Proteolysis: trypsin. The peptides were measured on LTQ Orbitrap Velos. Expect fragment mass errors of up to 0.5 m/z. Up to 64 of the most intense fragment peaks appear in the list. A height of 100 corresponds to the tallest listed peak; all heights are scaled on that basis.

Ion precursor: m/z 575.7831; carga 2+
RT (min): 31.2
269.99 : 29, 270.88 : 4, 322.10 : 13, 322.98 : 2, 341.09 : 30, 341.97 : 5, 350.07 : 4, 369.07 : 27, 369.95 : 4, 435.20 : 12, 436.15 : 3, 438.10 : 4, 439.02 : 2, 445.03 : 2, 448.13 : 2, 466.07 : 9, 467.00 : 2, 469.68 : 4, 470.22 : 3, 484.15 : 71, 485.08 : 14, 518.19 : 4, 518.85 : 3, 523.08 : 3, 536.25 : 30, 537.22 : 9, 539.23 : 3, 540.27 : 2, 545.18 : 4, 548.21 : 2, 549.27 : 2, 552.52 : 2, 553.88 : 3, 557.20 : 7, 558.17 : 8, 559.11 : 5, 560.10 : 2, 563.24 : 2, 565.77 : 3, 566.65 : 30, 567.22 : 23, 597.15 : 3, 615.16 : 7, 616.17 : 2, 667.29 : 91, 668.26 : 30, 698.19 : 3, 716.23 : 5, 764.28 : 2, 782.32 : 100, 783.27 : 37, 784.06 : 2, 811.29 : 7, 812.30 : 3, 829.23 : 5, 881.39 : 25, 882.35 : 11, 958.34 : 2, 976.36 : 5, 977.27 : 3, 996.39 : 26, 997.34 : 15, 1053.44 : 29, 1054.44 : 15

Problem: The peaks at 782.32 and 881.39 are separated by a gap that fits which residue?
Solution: It works out to 99.07, which fits valine (V) (residue mass 99.07).

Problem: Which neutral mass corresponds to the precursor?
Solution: It is 1149.552 Da, since (m/z − 1.00728) × 2 gives that value.

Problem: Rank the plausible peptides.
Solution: PGDVDMTIFR, 0.99

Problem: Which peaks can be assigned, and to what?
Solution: b3 (269.99), y2 (322.10), a4 (341.09), b4 (369.07), b4 iso1 (369.95), y3 (435.20), y3 iso1 (436.15), b5-H2O (466.07), b5-H2O iso1 (467.00), b5 (484.15), b5 iso1 (485.08), y4 (536.25), y4 iso1 (537.22), precursor-H2O^2 (566.65), b6-H2O (597.15), b6 (615.16), b6 iso1 (616.17), y5 (667.29), y5 iso1 (668.26), b7-H2O (698.19), b7 (716.23), y6-H2O (764.28), y6 (782.32), y6 iso1 (783.27), b8-H2O (811.29), b8-H2O iso1 (812.30), b8 (829.23), y7 (881.39), y7 iso1 (882.35), b9-H2O (958.34), b9 (976.36), b9 iso1 (977.27), y8 (996.39), y8 iso1 (997.34), y9 (1053.44), y9 iso1 (1054.44)

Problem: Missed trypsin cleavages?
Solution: Zero.

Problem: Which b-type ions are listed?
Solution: b3, b4, b5, b6, b7, b8 and b9.

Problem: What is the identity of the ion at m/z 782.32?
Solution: The annotation at m/z 782.32 is y6, which stands for the last 6 residues (DMTIFR), charge 1+.